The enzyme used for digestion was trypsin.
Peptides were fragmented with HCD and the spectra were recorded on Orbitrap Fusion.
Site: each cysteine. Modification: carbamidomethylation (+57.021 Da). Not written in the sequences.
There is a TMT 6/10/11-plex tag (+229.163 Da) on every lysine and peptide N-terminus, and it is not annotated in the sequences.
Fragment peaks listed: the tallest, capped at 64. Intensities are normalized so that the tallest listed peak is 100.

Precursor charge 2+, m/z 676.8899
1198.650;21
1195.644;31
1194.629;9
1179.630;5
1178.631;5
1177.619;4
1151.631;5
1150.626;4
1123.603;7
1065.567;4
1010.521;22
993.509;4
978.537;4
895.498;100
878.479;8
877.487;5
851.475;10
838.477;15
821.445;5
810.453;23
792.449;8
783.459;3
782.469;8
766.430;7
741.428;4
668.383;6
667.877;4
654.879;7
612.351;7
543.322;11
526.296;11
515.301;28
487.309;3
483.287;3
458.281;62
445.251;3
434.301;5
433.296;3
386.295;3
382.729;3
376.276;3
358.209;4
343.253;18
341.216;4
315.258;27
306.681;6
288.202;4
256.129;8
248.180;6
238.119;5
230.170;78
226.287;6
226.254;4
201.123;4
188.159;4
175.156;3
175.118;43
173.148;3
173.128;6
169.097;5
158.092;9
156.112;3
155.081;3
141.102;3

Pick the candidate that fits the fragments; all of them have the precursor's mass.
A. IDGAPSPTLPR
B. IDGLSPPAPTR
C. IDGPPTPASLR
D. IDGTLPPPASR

C (IDGPPTPASLR).

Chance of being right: 99%
Explained peaks: 895.50 = y9, 230.17 = cleaved tag, 458.28 = b2, 175.12 = y1, 515.30 = b3, 315.26 = a1, 810.45 = b6, 1010.52 = y10, 343.25 = b1, 838.48 = y8, 526.30 = y5-NH3, 543.32 = y5, 158.09 = y1-NH3, 792.45 = b6-H2O, 256.13 = internal PAS, 878.48 = y9-NH3, 612.35 = b4, 173.13 = internal SL-CO, 668.38 = prec-NH3^2+, 877.49 = y9-H2O, 169.10 = internal PA, 238.12 = internal PAS-H2O, 821.45 = y8-NH3, 1065.57 = b9, 358.21 = y3-NH3, 201.12 = internal SL, 741.43 = y7, 978.54 = b8, 993.51 = y10-NH3, 667.88 = prec-H2O^2+, 288.20 = y2, 141.10 = internal PA-CO, 155.08 = internal GP, 487.31 = a3